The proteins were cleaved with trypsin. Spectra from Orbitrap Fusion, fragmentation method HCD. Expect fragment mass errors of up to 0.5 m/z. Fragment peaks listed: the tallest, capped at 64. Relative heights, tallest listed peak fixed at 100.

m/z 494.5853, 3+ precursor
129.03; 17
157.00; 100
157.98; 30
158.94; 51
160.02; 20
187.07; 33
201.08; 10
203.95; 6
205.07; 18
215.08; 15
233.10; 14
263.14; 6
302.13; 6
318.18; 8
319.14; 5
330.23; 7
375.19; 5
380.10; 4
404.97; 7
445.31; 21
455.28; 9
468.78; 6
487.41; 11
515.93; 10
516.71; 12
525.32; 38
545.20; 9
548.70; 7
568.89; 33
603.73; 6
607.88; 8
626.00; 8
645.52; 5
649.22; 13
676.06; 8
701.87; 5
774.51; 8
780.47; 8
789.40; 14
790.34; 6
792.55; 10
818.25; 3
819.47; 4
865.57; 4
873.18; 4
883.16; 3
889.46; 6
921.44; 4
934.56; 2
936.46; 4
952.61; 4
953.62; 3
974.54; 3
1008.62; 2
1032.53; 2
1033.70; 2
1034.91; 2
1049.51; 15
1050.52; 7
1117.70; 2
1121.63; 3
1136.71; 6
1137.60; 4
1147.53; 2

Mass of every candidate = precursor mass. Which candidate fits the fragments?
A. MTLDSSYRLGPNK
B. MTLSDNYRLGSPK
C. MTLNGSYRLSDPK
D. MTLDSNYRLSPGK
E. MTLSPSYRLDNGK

It is E, MTLSPSYRLDNGK.

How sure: 99%
Fragment assignments:
  129.03 y1-H2O
  187.07 y2-NH3
  203.95 y2
  205.07 a2
  215.08 b2-H2O
  233.10 b2
  318.18 y3 or a3
  468.78 b8^2
  525.32 y9^2 or b9^2
  568.89 y10^2
  676.06 y12^2
  780.47 b7
  865.57 y7
  936.46 b8
  952.61 y8
  1049.51 y9 or b9
  1136.71 y10
  1137.60 y10+i
  1147.53 b10-NH3